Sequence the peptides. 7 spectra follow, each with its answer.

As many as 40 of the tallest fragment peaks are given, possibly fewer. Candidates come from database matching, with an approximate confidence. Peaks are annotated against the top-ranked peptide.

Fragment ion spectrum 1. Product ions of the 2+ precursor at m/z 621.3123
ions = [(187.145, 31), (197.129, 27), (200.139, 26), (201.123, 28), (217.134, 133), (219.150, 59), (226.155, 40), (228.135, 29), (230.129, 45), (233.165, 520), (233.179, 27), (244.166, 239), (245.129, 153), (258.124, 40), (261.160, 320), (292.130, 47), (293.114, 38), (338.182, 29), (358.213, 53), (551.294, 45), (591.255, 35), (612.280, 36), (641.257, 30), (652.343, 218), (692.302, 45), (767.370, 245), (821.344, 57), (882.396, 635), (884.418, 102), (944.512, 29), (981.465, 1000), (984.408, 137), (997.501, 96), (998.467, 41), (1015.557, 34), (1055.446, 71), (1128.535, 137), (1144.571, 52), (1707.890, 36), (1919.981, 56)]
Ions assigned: [(338.18, "y2"), (551.29, "y4"), (652.34, "y5"), (767.37, "y6"), (882.40, "y7"), (981.47, "y8"), (1128.54, "y9"), (261.16, "b2"), (233.17, "a2")]
Best candidate: LFVDDTNVYR
ID confidence: almost certain
Share of listed intensity explained: 63%
Bonds covered: 7 of 9

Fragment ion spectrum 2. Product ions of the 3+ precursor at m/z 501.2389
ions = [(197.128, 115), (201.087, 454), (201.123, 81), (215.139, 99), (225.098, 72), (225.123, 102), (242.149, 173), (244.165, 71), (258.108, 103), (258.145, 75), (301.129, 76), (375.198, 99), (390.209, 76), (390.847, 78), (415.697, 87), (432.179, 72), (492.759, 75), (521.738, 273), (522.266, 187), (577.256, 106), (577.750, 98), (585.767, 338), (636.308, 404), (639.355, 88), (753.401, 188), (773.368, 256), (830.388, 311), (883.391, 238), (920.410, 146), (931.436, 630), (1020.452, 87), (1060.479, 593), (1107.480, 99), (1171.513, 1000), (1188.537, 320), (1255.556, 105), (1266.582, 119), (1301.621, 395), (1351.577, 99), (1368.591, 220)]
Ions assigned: [(375.20, "y3"), (522.27, "y4"), (636.31, "y5"), (773.37, "y6"), (830.39, "y7"), (415.70, "y7^2"), (931.44, "y8"), (1060.48, "y9"), (1188.54, "y10"), (1301.62, "y11"), (201.09, "b2"), (521.74, "y9-H2O^2"), (1171.51, "y10-NH3"), (585.77, "y10-H2O^2"), (242.15, "internal-IQ"), (258.11, "internal-QE")]
Best candidate: AEIQETGHNFAER
ID confidence: almost certain
Share of listed intensity explained: 69%
Bonds covered: 9 of 12

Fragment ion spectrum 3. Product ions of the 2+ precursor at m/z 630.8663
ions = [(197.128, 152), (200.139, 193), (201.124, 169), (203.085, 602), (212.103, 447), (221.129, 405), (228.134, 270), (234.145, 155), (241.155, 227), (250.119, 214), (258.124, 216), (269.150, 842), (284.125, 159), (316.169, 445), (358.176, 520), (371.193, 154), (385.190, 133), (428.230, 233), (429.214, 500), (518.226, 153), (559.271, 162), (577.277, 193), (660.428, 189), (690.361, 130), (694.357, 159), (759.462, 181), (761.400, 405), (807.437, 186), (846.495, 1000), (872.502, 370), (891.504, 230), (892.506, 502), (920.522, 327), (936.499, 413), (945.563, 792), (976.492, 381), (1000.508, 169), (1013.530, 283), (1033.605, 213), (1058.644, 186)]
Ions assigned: [(759.46, "y7"), (846.50, "y8"), (945.56, "y9"), (1058.64, "y10"), (203.09, "b2"), (316.17, "b3")]
Best candidate: MAIVSSAIDLIK
ID confidence: highly likely
Share of listed intensity explained: 25%
Bonds covered: 4 of 11

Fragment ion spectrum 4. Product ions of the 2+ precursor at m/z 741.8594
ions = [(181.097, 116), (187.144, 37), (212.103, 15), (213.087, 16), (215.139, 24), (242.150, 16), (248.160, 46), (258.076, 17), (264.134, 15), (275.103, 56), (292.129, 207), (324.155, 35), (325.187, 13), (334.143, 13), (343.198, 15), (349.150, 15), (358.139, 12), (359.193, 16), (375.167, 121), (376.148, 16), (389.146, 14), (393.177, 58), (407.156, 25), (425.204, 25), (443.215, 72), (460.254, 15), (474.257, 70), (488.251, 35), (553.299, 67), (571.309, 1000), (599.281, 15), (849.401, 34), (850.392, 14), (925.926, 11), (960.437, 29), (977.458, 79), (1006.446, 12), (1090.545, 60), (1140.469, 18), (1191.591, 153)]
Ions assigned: [(248.16, "y2"), (474.26, "y4"), (571.31, "y5"), (849.40, "y7"), (425.20, "y7^2"), (977.46, "y8"), (1090.55, "y9"), (1191.59, "y10"), (292.13, "b2"), (393.18, "b3"), (359.19, "y3-H2O"), (553.30, "y5-H2O"), (960.44, "y8-NH3"), (275.10, "b2-NH3"), (375.17, "b3-H2O"), (376.15, "b3-NH3"), (488.25, "b4-H2O"), (264.13, "a2"), (187.14, "internal-TI-CO"), (213.09, "internal-DP"), (215.14, "internal-TI"), (242.15, "internal-IQ"), (324.16, "internal-PPE"), (325.19, "internal-QTI-H2O"), (343.20, "internal-QTI"), (407.16, "internal-QYD")]
Best candidate: YQTIQYDPPETK
ID confidence: almost certain
Share of listed intensity explained: 86%
Bonds covered: 7 of 11

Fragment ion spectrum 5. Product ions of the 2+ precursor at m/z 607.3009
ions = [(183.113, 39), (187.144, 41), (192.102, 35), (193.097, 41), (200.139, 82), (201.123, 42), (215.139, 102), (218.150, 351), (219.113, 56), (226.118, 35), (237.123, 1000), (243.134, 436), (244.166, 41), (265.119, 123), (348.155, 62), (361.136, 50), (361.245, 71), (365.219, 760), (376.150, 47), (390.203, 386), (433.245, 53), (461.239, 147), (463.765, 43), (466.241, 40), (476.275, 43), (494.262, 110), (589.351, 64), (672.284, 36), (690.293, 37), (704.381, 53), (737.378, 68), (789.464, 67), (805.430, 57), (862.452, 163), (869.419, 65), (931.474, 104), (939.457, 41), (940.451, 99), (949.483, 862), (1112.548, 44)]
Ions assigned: [(361.25, "y3"), (476.28, "y4"), (589.35, "y5"), (704.38, "y6"), (805.43, "y7"), (862.45, "y8"), (949.48, "y9"), (1112.55, "y10"), (265.12, "b2"), (931.47, "y9-H2O"), (466.24, "y9-H2O^2"), (237.12, "a2"), (187.14, "internal-TI-CO"), (215.14, "internal-TI"), (361.14, "internal-SGTD")]
Best candidate: TYSGTDIDTIK
ID confidence: almost certain
Share of listed intensity explained: 47%
Bonds covered: 8 of 10

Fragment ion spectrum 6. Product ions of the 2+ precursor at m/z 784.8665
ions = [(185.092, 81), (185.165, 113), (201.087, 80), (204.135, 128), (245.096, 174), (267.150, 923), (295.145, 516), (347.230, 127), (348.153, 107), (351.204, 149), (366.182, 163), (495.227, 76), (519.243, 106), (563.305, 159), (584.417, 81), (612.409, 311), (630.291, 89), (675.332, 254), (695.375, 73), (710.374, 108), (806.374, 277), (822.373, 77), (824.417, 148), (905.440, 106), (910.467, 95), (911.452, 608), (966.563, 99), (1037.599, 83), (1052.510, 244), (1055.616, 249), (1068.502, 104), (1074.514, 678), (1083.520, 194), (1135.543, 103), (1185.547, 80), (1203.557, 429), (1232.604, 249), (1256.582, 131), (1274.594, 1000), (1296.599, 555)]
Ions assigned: [(347.23, "y3"), (563.31, "y5"), (710.37, "y6"), (824.42, "y7"), (911.45, "y8"), (1074.51, "y9"), (1203.56, "y10"), (1274.59, "y11"), (295.15, "b2"), (366.18, "b3"), (495.23, "b4"), (1185.55, "y10-H2O"), (1256.58, "y11-H2O"), (267.15, "a2"), (201.09, "internal-AE")]
Best candidate: FFAEYSNFSESIK
ID confidence: almost certain
Share of listed intensity explained: 56%
Bonds covered: 8 of 12

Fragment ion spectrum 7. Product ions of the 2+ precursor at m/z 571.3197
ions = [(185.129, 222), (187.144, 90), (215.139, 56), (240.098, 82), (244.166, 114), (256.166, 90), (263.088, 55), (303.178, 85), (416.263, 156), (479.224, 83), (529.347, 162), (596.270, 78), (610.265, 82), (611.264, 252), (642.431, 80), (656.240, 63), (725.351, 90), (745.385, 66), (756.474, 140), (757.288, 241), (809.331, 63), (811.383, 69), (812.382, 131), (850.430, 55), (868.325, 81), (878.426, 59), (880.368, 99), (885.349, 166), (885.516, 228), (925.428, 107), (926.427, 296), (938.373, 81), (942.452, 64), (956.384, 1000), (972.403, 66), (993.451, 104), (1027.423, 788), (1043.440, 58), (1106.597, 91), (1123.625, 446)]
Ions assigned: [(303.18, "y2"), (416.26, "y3"), (529.35, "y4"), (642.43, "y5"), (756.47, "y6"), (885.52, "y7"), (240.10, "b2-NH3"), (596.27, "b5-NH3")]
Best candidate: QQENLLIQR
ID confidence: almost certain
Share of listed intensity explained: 16%
Bonds covered: 6 of 8

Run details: Sample: Saccharomyces cerevisiae. Peptides were generated by digestion with trypsin. Acquisition was done on Orbitrap Fusion Lumos. The peak lists were processed by MaxQuant, which moves fragments of known charge to their 1+ m/z.